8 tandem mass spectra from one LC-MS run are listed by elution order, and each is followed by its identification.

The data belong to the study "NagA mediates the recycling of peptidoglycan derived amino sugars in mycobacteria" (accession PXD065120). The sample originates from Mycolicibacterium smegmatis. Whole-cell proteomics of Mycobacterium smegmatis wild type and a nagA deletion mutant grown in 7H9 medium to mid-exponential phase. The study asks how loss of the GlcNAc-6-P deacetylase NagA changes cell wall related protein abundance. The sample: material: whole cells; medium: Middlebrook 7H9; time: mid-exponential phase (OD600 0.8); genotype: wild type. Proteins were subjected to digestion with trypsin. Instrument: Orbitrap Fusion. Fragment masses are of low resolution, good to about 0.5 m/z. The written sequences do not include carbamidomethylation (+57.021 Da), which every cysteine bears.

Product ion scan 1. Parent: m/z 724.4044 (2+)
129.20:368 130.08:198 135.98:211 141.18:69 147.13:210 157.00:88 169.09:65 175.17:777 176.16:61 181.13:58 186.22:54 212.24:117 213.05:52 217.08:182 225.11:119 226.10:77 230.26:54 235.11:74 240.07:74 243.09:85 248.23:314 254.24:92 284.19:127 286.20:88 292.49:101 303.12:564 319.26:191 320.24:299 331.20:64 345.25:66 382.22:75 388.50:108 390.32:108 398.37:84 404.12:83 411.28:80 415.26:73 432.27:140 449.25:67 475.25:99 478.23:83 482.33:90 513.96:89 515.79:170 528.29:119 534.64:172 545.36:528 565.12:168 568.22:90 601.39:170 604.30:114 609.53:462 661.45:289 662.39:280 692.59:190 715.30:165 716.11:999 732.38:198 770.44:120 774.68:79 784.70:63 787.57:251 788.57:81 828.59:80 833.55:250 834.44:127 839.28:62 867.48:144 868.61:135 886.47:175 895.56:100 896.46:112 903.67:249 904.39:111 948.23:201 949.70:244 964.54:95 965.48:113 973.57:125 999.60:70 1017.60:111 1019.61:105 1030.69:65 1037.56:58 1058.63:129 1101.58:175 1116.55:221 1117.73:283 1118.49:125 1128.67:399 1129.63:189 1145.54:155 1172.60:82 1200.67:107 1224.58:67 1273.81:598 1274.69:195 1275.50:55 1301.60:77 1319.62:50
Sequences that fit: {"YREIVLENQKR": 0.99}
Annotation: 175.17 y1, 286.20 y2-NH3, 303.12 b2-NH3 or y2, 320.24 b2, 331.20 b5 2+, 432.27 b3-NH3, 449.25 b3, 545.36 y4, 565.12 y9 2+, 661.45 b5, 770.44 y6-NH3, 774.68 b6, 787.57 y6, 788.57 y6 isotope, 886.47 y7 or b7-NH3, 903.67 b7, 1017.60 b8, 1128.67 y9, 1129.63 y9 isotope, 1145.54 b9, 1273.81 b10, 1274.69 b10 isotope

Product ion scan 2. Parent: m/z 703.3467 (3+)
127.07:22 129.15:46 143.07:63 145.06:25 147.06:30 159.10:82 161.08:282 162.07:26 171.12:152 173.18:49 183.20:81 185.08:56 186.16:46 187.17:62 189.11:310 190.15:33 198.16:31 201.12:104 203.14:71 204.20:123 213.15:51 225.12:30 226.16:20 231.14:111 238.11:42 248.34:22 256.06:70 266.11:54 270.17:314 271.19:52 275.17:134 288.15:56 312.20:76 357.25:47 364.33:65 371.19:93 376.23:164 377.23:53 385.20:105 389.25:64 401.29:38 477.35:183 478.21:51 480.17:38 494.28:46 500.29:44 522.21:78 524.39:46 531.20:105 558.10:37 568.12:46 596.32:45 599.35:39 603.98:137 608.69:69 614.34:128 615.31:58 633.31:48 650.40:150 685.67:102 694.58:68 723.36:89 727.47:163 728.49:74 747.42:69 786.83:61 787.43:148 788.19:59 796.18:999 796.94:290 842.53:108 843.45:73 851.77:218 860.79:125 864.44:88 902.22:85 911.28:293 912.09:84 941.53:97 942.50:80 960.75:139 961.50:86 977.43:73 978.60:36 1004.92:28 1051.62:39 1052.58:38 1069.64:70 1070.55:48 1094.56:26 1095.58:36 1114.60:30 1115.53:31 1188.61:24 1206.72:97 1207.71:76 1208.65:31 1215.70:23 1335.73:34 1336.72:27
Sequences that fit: {"TSVTEPSAEHQVDIHTTAGK": 0.99}
Annotation: 129.15 y1-H2O, 147.06 y1, 161.08 a2, 171.12 b2-H2O, 187.17 y2-NH3, 189.11 b2, 204.20 y2, 270.17 b3-H2O, 275.17 y3, 288.15 b3, 371.19 b4-H2O, 376.23 y4, 377.23 y4 isotope, 389.25 b4, 477.35 y5, 478.21 y5 isotope, 500.29 b5-H2O, 531.20 y15 3+, 596.32 y6-H2O, 603.98 y11 2+, 614.34 y6, 727.47 y7, 728.49 y7 isotope, 747.42 y14 2+, 796.18 y15 2+, 842.53 y8, 843.45 y8 isotope, 860.79 y16 2+, 911.28 y17 2+, 941.53 y9, 960.75 y18 2+, 1051.62 y10-H2O, 1069.64 y10, 1070.55 y10 isotope, 1188.61 y11-H2O, 1206.72 y11, 1207.71 y11 isotope, 1335.73 y12, 1336.72 y12 isotope

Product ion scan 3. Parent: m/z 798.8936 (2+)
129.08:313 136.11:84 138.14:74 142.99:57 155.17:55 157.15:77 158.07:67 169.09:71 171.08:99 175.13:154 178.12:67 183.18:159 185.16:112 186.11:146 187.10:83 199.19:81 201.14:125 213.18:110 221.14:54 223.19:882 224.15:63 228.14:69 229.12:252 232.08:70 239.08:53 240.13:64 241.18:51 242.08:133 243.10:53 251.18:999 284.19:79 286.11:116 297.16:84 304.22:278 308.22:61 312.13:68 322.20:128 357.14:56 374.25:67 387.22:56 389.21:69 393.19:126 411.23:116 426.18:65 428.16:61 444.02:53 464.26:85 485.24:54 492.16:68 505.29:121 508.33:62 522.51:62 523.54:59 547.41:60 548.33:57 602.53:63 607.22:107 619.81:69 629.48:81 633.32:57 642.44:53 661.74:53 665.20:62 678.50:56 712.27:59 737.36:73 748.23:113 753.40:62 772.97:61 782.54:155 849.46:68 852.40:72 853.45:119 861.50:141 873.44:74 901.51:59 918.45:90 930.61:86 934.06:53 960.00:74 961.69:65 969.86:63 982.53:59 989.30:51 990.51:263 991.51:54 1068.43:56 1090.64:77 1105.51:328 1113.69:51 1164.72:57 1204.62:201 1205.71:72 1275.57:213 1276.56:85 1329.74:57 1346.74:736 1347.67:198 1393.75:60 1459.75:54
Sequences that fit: {"HLAAVDELNEMAQR": 0.99}
Annotation: 157.15 y1-H2O, 175.13 y1, 223.19 a2, 251.18 b2, 286.11 y2-NH3, 304.22 b3-H2O, 322.20 b3, 357.14 y3-NH3, 374.25 y3, 393.19 b4, 464.26 a5, 505.29 y4, 607.22 b6, 629.48 y11-H2O 2+, 748.23 y6, 849.46 b8, 861.50 y7, 990.51 y8, 991.51 y8 isotope, 1105.51 y9, 1204.62 y10, 1275.57 y11, 1276.56 y11 isotope, 1346.74 y12, 1347.67 y12 isotope, 1459.75 y13

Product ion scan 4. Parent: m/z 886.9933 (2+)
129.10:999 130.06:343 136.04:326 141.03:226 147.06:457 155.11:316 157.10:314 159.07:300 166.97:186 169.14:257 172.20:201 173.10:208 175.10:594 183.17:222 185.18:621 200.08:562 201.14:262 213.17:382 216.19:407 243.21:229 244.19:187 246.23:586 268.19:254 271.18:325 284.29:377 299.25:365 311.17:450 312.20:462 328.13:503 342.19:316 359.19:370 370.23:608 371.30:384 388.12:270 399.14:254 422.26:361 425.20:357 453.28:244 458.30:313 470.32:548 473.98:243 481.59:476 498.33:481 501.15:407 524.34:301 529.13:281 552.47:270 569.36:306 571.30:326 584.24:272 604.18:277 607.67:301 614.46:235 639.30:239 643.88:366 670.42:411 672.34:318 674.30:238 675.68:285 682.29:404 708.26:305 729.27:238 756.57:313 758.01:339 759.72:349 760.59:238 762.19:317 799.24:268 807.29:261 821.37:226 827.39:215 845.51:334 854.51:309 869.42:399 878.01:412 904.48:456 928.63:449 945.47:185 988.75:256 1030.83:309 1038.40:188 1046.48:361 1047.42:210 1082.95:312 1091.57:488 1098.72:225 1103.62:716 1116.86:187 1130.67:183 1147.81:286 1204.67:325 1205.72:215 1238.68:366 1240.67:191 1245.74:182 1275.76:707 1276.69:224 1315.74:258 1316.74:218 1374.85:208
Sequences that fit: {"KAGAAVALYEEPDVLVK": 0.99}
Annotation: 129.10 y1-H2O, 136.04 Imm-Y, 147.06 y1, 172.20 a2, 183.17 b2-NH3, 200.08 b2, 246.23 y2, 311.17 b4-NH3, 328.13 b4, 359.19 y3, 399.14 b5, 458.30 y4, 498.33 b6, 552.47 b7-NH3 or b11 2+, 569.36 b7, 670.42 y6, 682.29 b8, 799.24 y7, 827.39 b9-H2O, 845.51 b9, 878.01 precursor-H2O 2+, 928.63 y8, 1091.57 y9, 1103.62 b11, 1204.67 y10, 1205.72 y10 isotope, 1275.76 y11, 1276.69 y11 isotope, 1315.74 b13, 1316.74 b13 isotope, 1374.85 y12

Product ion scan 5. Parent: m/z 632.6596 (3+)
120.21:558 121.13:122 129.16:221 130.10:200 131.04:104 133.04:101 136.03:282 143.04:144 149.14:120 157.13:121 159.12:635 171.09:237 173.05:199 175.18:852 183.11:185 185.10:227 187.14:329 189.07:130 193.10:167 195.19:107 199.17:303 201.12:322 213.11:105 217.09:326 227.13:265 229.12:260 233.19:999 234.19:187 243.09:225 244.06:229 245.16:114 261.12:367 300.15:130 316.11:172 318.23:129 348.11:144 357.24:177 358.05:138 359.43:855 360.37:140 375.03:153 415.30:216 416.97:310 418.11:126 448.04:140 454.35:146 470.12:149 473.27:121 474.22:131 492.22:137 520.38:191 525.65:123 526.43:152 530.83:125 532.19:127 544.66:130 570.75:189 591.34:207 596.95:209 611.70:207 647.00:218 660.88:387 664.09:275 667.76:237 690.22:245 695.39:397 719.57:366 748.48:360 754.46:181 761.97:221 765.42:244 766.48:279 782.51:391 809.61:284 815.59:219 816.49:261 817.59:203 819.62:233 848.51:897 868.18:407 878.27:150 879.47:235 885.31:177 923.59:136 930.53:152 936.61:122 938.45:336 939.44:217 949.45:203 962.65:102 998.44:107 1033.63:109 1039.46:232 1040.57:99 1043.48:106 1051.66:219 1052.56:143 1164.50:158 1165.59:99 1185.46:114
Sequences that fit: {"SVLGM[Oxidation]LEVLGDAPTGHGAR": 0.90}
Annotation: 157.13 y1-H2O, 159.12 a2, 175.18 y1, 187.14 b2, 229.12 y2-NH3, 357.24 b4, 526.43 y11 2+, 695.39 y7, 766.48 y8, 938.45 y10, 939.44 y10 isotope

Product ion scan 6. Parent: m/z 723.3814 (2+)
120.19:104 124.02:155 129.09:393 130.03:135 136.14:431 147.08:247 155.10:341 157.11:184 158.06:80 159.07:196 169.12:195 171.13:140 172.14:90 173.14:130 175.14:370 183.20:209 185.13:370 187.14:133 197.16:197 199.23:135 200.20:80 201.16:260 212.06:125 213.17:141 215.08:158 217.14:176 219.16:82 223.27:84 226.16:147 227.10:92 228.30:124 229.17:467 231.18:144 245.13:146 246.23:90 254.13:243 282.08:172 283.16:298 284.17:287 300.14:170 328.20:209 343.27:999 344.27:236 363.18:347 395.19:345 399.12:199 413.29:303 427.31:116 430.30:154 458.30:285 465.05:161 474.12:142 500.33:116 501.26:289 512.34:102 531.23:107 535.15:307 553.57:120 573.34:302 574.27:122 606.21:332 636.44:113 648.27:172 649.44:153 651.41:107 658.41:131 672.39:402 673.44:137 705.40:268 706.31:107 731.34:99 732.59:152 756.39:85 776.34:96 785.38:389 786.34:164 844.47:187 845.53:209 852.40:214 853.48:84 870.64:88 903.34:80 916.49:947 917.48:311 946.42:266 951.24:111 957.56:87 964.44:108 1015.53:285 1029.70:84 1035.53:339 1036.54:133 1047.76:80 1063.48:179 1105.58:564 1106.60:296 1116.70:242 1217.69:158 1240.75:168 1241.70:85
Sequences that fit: {"LDTTVMLVDDPVK": 0.99}
Annotation: 129.09 y1-H2O, 147.08 y1, 201.16 a2, 229.17 b2, 246.23 y2, 343.27 y3, 413.29 b4-H2O, 458.30 y4, 512.34 b5-H2O, 573.34 y5, 574.27 y5 isotope, 672.39 y6, 673.44 y6 isotope, 756.39 b7-H2O, 785.38 y7, 786.34 y7 isotope, 916.49 y8, 917.48 y8 isotope, 1015.53 y9, 1116.70 y10, 1217.69 y11

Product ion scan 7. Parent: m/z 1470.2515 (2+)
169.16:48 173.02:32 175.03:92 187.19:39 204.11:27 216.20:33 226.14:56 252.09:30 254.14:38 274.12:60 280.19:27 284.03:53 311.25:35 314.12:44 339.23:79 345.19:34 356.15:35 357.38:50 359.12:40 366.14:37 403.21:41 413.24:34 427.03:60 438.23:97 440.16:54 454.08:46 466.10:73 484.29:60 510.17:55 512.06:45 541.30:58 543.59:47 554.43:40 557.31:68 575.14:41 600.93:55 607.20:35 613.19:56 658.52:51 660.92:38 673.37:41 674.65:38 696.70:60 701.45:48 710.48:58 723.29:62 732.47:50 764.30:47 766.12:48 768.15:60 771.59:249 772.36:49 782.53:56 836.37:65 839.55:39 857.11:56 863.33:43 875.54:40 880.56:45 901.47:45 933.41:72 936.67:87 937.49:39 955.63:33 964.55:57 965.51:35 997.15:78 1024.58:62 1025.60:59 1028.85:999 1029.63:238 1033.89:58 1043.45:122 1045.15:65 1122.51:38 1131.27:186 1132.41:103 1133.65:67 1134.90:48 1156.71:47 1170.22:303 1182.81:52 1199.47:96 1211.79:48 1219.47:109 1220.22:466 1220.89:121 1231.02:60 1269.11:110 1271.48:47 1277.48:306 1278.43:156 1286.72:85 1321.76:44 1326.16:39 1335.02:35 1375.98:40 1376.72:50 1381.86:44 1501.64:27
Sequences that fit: {"LTGDDVPADLAALTGKDEDRDVEVVAVR": 0.99}
Annotation: 175.03 y1, 187.19 a2, 254.14 b3-H2O, 274.12 y2, 345.19 y3, 359.12 a4, 484.29 b5-H2O, 771.59 y7, 936.67 y17 2+, 1024.58 y9-H2O, 1028.85 y19 2+, 1170.22 y22 2+, 1199.47 b23 2+, 1219.47 y23 2+, 1277.48 y24 2+, 1286.72 y11

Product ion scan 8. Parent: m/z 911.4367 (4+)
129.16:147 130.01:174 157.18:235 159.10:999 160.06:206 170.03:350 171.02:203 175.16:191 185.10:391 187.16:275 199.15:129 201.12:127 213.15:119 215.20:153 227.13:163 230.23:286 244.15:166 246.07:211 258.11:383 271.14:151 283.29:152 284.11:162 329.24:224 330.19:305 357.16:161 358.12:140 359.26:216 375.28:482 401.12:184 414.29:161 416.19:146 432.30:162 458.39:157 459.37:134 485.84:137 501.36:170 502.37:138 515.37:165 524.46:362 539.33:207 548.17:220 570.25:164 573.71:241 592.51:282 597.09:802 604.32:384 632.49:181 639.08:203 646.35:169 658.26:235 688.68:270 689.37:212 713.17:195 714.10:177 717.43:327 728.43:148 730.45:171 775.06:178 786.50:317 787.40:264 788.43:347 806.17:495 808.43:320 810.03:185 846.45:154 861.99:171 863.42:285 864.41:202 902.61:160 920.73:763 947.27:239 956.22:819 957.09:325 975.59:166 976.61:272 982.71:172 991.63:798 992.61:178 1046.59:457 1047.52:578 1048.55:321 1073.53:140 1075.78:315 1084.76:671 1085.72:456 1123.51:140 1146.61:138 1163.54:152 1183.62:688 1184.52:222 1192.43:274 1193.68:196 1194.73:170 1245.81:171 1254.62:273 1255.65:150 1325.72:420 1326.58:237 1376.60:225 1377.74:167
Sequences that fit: {"LAPEHPYPAAVDDVWAATQWVAAHAEELGGDAER": 0.99}
Annotation: 157.18 a2 or y1-H2O, 159.10 Imm-W, 175.16 y1, 185.10 b2, 359.26 y7 2+, 375.28 y3, 524.46 b10 2+, 592.51 y11 2+, 604.32 y6, 717.43 y7, 806.17 y15 2+, 808.43 b7, 846.45 y8, 902.61 b17 2+, 920.73 y17 2+, 956.22 y18 2+, 975.59 y9, 976.61 b9, 991.63 y19 2+, 1046.59 y10, 1047.52 b10, 1048.55 b10 isotope, 1084.76 y20 2+, 1146.61 b11, 1183.62 y11, 1184.52 y11 isotope, 1254.62 y12, 1255.65 y12 isotope, 1325.72 y13, 1326.58 y13 isotope